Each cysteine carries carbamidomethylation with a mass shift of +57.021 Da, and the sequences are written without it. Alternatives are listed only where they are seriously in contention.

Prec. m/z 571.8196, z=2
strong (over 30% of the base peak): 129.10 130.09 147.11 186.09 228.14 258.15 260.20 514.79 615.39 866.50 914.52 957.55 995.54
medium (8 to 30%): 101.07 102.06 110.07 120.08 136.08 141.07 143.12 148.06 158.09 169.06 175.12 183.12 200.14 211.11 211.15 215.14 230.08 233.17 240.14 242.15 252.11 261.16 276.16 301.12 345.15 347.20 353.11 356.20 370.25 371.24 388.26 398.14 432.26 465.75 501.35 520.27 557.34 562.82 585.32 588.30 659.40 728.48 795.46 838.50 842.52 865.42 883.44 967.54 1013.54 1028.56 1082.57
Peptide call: ANDNINLQLK
Confidence in the match: very strong
Lower-ranked matches: none close
Theoretical neutral mass: 1141.6091 Da
Precursor error: +13.6 ppm
Backbone bonds with an ion: 8 of 9
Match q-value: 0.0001
Source protein: ABC transporter ATP-binding protein (RAK27_06520, A0AAW9K4L2)
Neutral mass: 1141.625 Da
Stretches of unproven order: A1-N2
Labelled peaks: 101.07 is imm(Q), 129.10 is y1-H2O+, 130.09 is y1-NH3+, 147.11 is y1+, 158.09 is a2+, 169.06 is b2-NH3+, 186.09 is b2+, 260.20 is y2+, 301.12 is b3+, 356.20 is int(NLQ), 371.24 is y3-NH3+, 388.26 is y3+, 398.14 is b4-NH3+, 501.35 is y4+, 562.82 is precursor-H2O++, 615.39 is y5+, 728.48 is y6+, 842.52 is y7+, 865.42 is b8-H2O+, 883.44 is b8+, 957.55 is y8+

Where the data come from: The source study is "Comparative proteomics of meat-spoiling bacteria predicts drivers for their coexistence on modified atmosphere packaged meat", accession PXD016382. Sample details: material: bacterial cells; medium: meat simulation medium; time: exponential growth phase. Digestion: trypsin. Recorded with HCD fragmentation (instrument: Q Exactive HF-X).